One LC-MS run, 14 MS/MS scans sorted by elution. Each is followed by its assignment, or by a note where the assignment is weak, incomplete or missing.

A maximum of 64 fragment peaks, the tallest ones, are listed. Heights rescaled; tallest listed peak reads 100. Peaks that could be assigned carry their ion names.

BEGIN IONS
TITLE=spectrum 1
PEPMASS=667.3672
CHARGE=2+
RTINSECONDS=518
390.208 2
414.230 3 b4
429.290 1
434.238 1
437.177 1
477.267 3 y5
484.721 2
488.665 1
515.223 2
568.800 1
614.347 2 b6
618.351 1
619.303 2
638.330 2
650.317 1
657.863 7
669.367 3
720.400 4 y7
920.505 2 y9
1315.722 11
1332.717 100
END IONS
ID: EGKVTVKDGATTK [90%]
Error: -3.8 ppm
Protein match: ATP synthase epsilon chain (atpC, Q9A2W1)

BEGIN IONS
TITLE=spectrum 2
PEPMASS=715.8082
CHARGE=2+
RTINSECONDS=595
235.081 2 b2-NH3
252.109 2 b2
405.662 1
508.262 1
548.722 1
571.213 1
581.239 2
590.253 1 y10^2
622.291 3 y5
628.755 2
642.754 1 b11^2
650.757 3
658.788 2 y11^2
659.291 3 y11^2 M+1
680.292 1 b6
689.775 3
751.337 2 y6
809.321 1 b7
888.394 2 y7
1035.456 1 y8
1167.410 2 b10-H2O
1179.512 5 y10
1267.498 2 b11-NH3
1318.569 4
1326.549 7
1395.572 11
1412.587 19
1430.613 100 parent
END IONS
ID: NHGSFHEDC[Carbamidomethyl]TVK [90%]
Error: -1.8 ppm
Protein match: NADPH-dependent 7-cyano-7-deazaguanine reductase (queF, B8H0X4)

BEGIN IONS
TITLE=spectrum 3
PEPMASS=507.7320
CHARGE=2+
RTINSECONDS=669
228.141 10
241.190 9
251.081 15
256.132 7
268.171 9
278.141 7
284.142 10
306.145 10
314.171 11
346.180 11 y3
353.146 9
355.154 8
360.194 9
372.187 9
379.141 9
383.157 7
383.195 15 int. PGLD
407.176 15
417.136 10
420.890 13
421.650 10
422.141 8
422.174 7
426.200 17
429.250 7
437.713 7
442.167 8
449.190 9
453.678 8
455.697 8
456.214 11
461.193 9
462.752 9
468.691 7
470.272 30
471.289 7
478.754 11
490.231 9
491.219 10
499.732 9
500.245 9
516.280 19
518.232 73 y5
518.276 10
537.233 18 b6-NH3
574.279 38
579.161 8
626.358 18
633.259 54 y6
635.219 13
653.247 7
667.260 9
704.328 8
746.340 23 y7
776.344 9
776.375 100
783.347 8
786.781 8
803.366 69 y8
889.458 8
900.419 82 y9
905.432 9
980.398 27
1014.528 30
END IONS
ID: NPGLDGDGNR [50%] or NPGIDGDGNR [50%]
The sequence fits with Ile and with Leu.

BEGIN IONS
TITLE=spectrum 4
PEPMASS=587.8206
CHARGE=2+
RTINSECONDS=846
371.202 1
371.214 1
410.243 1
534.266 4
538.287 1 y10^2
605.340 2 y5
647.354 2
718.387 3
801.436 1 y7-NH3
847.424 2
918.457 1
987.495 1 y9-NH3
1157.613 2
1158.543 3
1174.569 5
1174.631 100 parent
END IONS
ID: VAGEGRPIYGR [60%]
Probably co-isolated: EEAEALYHSK (2+, m/z 588.78): y3 371.20, y4 534.27, y5 647.35, y6 718.39

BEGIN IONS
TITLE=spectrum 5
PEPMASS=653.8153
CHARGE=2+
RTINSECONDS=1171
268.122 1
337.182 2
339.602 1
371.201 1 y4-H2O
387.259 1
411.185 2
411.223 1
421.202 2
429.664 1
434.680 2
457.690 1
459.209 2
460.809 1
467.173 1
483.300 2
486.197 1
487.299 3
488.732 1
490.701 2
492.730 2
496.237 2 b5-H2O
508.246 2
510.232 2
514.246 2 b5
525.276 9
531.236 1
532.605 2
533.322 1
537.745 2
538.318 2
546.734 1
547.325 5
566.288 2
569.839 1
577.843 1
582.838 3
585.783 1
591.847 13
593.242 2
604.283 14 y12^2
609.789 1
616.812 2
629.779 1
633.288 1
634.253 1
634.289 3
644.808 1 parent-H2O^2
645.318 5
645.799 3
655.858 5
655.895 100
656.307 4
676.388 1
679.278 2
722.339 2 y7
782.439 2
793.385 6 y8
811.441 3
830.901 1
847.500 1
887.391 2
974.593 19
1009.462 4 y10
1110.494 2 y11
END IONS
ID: VPTSEAGEFANGK [90%]
Error: -3.1 ppm
Protein match: DNA 3'-5' helicase (uvrD, A0A0H3C7U0)

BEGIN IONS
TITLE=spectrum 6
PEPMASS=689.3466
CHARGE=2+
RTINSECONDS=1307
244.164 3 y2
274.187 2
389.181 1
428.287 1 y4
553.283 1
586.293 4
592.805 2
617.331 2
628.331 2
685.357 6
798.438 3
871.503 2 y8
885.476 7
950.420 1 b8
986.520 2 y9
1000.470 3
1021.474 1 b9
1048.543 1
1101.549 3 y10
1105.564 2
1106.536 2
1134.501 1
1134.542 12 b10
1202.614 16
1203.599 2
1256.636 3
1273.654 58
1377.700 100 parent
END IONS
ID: YLDDSRAEALPK [90%]
Error: -10.8 ppm
Protein match: 2,3-bisphosphoglycerate-dependent phosphoglycerate mutase (gpmA, B8GYN6)

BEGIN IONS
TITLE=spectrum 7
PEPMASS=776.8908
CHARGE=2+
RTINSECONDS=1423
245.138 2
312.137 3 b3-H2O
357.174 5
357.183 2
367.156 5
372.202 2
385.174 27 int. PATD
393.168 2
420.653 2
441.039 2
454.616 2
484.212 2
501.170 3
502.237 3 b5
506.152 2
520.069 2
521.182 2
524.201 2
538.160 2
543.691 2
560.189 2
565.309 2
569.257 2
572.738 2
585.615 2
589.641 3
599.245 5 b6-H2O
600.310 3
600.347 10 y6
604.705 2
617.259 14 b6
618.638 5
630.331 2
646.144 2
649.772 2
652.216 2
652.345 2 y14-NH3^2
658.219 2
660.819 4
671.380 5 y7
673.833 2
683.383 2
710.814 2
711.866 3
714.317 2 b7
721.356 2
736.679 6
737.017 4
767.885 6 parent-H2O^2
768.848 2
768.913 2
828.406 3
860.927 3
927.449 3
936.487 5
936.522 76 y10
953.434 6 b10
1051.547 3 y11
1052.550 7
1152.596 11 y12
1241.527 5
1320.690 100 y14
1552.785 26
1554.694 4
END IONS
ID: MTPATDPPAAPGAVTR [90%]
Error: -2.9 ppm
Protein match: MFS transporter (CCNA_00688, A0A0H3C619)

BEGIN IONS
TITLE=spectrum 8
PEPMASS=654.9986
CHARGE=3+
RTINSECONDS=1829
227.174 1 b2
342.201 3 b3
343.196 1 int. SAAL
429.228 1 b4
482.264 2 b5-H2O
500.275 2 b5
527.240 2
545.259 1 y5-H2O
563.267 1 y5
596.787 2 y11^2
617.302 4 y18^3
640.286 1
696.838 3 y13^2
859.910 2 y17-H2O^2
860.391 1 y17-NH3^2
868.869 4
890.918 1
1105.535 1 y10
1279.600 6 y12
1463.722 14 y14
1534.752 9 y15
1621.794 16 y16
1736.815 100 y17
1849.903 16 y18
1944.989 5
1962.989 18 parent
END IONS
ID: LIDSAALSSGDKELSEAEK [99%]
Error: -2.7 ppm
Protein match: Xaa-pro dipeptidyl-peptidase (CCNA_02237, A0A0H3CBJ5)

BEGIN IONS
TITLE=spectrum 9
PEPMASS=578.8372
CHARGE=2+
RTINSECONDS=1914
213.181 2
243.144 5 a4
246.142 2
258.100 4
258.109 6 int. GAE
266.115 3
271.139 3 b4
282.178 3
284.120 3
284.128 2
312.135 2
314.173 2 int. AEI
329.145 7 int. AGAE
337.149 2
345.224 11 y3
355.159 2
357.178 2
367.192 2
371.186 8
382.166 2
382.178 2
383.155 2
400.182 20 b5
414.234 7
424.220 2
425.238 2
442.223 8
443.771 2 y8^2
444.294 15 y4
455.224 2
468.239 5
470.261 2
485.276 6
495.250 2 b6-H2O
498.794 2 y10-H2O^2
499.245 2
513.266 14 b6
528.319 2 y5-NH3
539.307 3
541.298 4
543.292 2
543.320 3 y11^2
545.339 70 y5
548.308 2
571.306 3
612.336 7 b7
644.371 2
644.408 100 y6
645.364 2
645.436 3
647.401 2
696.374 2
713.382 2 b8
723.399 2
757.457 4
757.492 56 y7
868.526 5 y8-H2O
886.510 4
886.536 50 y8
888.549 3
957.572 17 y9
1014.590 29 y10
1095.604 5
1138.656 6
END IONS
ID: AAGAEIVTVAVR [99%]
Error: -1.1 ppm
Protein match: Thiazole synthase (thiG, B8GWN0)

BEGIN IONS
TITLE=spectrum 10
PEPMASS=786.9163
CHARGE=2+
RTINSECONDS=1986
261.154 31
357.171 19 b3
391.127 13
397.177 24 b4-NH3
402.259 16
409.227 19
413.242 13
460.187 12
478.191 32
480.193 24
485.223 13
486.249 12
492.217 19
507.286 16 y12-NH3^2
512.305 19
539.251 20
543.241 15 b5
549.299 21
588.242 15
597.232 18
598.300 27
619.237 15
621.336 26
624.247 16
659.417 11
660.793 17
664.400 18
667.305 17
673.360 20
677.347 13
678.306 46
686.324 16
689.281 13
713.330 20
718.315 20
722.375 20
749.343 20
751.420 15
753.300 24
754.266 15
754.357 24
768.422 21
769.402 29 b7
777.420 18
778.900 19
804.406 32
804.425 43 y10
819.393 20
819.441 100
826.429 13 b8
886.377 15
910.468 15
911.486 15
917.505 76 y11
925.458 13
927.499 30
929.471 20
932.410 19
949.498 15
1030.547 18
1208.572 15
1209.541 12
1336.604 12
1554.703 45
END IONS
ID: VEQGEILGVVGGSGSGK [90%]
Error: +1.6 ppm
Protein match: ABC transporter ATP-binding protein (CCNA_02404, A0A0H3C8Z9)
Probably co-isolated: FSQDM[Oxidation]QPTNVFGGK (2+, m/z 786.36): y3 261.15, b4 478.19, y6 621.34, y8 819.44

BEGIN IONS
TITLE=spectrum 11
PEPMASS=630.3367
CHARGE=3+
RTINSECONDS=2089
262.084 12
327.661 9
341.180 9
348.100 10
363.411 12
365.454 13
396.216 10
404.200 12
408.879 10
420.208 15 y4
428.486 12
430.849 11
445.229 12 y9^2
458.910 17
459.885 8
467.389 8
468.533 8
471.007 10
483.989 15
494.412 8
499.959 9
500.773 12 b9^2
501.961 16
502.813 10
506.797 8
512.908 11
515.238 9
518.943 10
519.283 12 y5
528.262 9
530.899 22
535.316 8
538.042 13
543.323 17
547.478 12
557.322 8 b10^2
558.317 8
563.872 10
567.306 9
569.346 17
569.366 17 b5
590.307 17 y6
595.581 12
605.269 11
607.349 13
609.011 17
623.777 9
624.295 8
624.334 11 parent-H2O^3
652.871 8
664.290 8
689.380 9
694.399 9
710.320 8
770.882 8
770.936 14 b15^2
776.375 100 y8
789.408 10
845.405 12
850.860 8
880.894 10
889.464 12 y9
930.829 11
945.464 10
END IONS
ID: LDKIVLNM[Oxidation]GIGEAVADSK [90%]
Error: -4.9 ppm
Protein match: Large ribosomal subunit protein uL5 (rplE, B8H4E6)

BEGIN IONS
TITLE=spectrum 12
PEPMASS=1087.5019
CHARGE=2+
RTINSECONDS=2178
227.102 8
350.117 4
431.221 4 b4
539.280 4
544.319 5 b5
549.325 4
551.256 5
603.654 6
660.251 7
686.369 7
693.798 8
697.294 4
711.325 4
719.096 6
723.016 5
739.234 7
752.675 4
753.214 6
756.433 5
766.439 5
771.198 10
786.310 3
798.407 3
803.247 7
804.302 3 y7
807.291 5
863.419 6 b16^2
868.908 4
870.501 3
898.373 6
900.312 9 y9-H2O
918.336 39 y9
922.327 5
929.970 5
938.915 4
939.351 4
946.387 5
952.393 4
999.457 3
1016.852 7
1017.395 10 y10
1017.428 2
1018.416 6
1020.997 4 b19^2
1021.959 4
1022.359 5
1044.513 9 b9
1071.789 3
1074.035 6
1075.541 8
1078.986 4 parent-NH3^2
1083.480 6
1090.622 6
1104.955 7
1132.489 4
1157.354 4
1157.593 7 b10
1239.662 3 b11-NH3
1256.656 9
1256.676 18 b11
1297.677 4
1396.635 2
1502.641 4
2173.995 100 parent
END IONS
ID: SSQKIEEELLVGGPEEGEED [90%]
Error: -0.8 ppm
Protein match: Protein RecA (recA, B8H3I7)

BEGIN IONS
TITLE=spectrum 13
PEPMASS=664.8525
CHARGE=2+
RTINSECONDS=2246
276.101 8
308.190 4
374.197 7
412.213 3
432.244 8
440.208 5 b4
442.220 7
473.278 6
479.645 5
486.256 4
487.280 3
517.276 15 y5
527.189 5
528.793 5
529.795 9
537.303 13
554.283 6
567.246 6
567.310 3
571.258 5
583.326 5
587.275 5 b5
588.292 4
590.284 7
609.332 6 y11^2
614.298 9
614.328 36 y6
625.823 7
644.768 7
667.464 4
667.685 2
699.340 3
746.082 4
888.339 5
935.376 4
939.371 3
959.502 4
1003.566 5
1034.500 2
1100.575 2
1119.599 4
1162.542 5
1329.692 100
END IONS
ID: [Gln->pyro-Glu]-QTLNFKPLGDGR [90%]
Error: +1.5 ppm
Protein match: Cation pump-linked membrane protein fixH (fixH, A0A0H3C9G3)

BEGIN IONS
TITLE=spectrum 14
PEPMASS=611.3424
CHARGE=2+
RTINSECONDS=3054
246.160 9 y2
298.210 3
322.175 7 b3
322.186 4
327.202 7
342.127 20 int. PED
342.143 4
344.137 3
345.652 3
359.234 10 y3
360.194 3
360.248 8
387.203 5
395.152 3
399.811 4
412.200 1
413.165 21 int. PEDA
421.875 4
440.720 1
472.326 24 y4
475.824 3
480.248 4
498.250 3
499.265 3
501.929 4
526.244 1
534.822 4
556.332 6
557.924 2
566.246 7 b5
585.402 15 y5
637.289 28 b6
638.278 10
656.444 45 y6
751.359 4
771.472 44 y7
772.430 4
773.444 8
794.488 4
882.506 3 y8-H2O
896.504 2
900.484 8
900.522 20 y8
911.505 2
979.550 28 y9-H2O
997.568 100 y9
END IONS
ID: [Gln->pyro-Glu]-QLPEDAILIAR [99%]
Error: -5.1 ppm
Protein match: phosphoenolpyruvate--protein phosphotransferase (ptsP, A0A0H3C823)

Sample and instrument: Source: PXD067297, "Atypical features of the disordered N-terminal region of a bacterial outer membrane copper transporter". Sampled organism(s): Caulobacter vibrioides NA1000. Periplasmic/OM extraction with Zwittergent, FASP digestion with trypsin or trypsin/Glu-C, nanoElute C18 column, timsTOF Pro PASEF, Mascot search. The digestion used trypsin. Analysis was carried out on timsTOF Pro.